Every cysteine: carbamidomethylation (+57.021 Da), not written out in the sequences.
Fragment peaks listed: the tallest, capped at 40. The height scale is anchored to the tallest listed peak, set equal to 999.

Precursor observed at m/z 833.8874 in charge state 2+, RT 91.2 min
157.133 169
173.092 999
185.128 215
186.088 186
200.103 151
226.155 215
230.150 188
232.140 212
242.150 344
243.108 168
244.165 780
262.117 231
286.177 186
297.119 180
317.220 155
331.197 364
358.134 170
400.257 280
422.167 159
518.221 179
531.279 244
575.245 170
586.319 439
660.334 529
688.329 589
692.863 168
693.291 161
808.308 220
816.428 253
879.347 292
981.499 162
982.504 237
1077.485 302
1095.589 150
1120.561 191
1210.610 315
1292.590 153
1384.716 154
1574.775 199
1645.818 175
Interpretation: GFGLSLNVAN[Deamidated]AAECDK
Assignment confidence: more likely than not
Assigned peaks:
- 262.117: b3
- 422.167: y3
- 693.291: y6
- 808.308: y7
- 879.347: y8

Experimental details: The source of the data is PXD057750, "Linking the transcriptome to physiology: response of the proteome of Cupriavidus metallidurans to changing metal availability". The sample was taken from Cupriavidus metallidurans CH34. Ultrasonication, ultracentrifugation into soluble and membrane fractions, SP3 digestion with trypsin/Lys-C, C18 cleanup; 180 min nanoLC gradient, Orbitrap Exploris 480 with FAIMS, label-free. The sample: medium: Tris-buffered mineral salt medium with sodium gluconate. The protease used was trypsin. Instrument and fragmentation method: Orbitrap Exploris 480, HCD.